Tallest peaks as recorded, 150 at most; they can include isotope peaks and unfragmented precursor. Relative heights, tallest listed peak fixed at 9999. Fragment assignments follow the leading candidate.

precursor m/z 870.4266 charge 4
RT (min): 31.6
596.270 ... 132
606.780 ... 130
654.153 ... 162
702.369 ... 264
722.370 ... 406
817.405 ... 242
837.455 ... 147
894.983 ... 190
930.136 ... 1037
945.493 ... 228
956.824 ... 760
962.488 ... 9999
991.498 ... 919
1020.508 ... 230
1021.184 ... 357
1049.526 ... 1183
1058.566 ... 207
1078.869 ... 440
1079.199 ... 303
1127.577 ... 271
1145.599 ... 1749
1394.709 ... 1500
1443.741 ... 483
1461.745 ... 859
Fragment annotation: y6 at 702.369, y7 at 817.405, y8 at 945.493, y9 at 1058.566, y13 at 1461.745, y15(2+) at 837.455, y20(2+) at 1145.599, y25(2+) at 1394.709, y25(3+) at 930.136, y26(3+) at 962.488, y27(3+) at 991.498, y28(3+) at 1020.508, y29(3+) at 1049.526, y13-H2O at 1443.741, y13-H2O(2+) at 722.370, internal PPENSA at 596.270
Proposed sequence: SSASSSSPPENSAPEKFDLVSSTQLKDGSHVFR
How sure: 90%
Chemical formula: C148H232N42O55; Theoretical neutral mass: 3477.6648 Da; Matched intensity: 88%; Cleavages seen: 12 of 32; Residues whose order the peaks leave open: S1-S4, P9-A13, P14-D18, L19-V20, S21-Q24, G28-R33

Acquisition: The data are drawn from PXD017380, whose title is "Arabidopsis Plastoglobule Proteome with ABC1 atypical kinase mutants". The specimen is from Arabidopsis thaliana. Experimental condition: strain: Col-0; time: 2.5 weeks growth; medium: soil, 16 hour photoperiod. Enzyme: trypsin. The measurements were made on Q Exactive.